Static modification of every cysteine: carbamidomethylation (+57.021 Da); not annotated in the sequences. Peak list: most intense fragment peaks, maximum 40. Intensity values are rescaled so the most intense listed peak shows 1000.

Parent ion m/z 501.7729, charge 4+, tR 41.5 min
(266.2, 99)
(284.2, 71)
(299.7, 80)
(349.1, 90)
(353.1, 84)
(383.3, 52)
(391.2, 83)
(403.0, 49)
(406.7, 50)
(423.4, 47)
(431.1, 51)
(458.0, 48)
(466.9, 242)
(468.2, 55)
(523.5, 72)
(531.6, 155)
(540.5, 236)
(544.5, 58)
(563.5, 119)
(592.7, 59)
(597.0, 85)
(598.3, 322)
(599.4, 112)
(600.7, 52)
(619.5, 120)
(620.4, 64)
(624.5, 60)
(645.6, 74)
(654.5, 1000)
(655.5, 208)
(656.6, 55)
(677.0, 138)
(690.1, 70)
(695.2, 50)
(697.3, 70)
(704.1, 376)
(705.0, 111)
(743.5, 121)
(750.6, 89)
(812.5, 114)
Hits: {"RKVEYQQFLDVVSQHK": "99%"}
Modified residues: none
Chemical formula: C90H142N26O26
Calculated mass: 2003.0589 Da
Error: +1.8 ppm
Matched intensity: 59%
Residues the ladder does not order: R1-Q7, V12-Q14, H15-K16
Fragment assignments: 284.2 -> y2; 598.3 -> y5; 299.7 -> y5++; 697.3 -> y6; 812.5 -> y7; 406.7 -> y7++; 466.9 -> b7++; 540.5 -> b8++; 597.0 -> b9++; 654.5 -> b10++; 704.1 -> b11++; 266.2 -> y2-H2O; 531.6 -> b8-H2O++ or b13+++; 599.4 -> y5 isotope

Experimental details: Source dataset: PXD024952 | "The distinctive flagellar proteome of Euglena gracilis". The sample is from Euglena gracilis. Proteomic study of the flagella and pellicle of the photosynthetic protist Euglena gracilis. Isolated flagellar and pellicle fractions were each compared with whole cell lysate, three replicates each, to find proteins enriched in each fraction. Conditions of this sample: strain: Z1; medium: Hutner's medium; material: flagellar fraction. Cleaved with trypsin. Instrument = LTQ Orbitrap Velos; fragmentation = CID. MS2 resolution: low (0.5 m/z tolerance).